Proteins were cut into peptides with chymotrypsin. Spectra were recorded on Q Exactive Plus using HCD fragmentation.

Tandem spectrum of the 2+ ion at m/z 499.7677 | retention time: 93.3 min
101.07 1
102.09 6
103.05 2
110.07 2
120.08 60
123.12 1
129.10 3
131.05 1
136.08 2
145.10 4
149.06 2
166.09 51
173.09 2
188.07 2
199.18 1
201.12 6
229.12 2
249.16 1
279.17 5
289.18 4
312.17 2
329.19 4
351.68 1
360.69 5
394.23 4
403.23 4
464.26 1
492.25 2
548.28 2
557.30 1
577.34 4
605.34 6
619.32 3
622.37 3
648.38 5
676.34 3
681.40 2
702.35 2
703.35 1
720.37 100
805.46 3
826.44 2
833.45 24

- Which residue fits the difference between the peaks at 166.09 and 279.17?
  gap=113.08; residue=leucine or isoleucine (L/I); residue mass=113.08

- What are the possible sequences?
  TARYLDLF - 99%

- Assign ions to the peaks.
    720.37 b6
  120.08 imm(F)
  166.09 y1
  833.45 b7
  201.12 internal-LD-CO
  605.34 b5
  279.17 y2
  360.69 b6++
  145.10 a2
  577.34 a5
  329.19 b3
  805.46 a7
  548.28 internal-RYLD
  136.08 imm(Y)
  173.09 b2
  826.44 y6
  229.12 internal-LD
  492.25 b4
  702.35 b6-H2O
  312.17 b3-NH3
  351.68 b6-H2O++
  464.26 a4

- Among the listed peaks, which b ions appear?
  b2, b3, b4, b5, b6 and b7.

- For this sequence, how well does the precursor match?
  Theory gives m/z 499.7689; the error is then -2.4 ppm.

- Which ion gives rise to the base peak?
  The peak at m/z 720.37 is assigned to b6, which represents the first 6 residues (TARYLD), charge 1+.

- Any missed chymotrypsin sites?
  The chain stayed uncut after Y4, L5 and L7, which makes 3.